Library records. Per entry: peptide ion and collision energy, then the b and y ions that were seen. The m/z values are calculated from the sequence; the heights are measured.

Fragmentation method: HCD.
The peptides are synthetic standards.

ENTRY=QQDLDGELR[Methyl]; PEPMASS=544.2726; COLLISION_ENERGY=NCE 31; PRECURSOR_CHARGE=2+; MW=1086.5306
mass           rel_int (%)    ion
189.135        15             y1
257.124        6              b2
302.219        40             y2
358.701        1              y6++
372.151        2              b3
431.261        4              y3
488.283        74             y4
603.310        100            y5
716.394        30             y6
831.421        67             y7
959.479        4              y8

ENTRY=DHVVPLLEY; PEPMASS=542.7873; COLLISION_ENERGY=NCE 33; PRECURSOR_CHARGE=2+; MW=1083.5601
mass           rel_int (%)    ion
182.081        62             y1
253.093        28             b2
274.645        2              b5++
311.124        6              y2
352.162        85             b3
387.729        1              b7++
451.230        100            b4
548.283        14             b5
634.345        4              y5
661.367        67             b6
774.451        30             b7
903.493        14             b8

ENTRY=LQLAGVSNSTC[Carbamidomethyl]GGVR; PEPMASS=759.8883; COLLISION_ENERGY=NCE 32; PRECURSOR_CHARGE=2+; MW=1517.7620
mass           rel_int (%)    ion
175.119        7              y1
242.150        100            b2
355.234        28             b3
388.230        3              y4
548.261        6              y5
649.309        8              y6
736.341        10             y7
850.384        20             y8
937.416        85             y9
1036.484       19             y10
1093.505       77             y11
1164.543       74             y12
1277.627       64             y13

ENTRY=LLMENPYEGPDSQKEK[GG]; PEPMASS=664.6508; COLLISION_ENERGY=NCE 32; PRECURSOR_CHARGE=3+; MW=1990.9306
mass           rel_int (%)    ion
227.175        66             b2
261.156        35             y1
367.196        7              y5++
473.235        39             y7++
501.746        19             y8++
518.293        39             y3
601.301        42             b5
646.352        18             y4
696.326        68             y11++
698.354        17             b6
733.384        40             y5
753.347        15             y12++
848.411        27             y6
883.388        18             y14++
945.464        78             y7
1002.485       100            y8
1131.528       39             y9
1294.591       9              y10
1391.644       23             y11

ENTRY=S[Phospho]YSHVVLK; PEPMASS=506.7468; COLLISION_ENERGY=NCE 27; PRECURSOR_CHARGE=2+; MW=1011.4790
mass           rel_int (%)    ion
147.113        100            y1
260.197        42             y2
298.200        8              y5++
331.069        7              b2
341.716        16             y6++
359.265        22             y3
418.101        2              b3
423.248        17             y7++
555.160        4              b4
595.393        36             y5
654.228        10             b5
682.425        38             y6
753.297        18             b6
845.488        2              y7
866.381        11             b7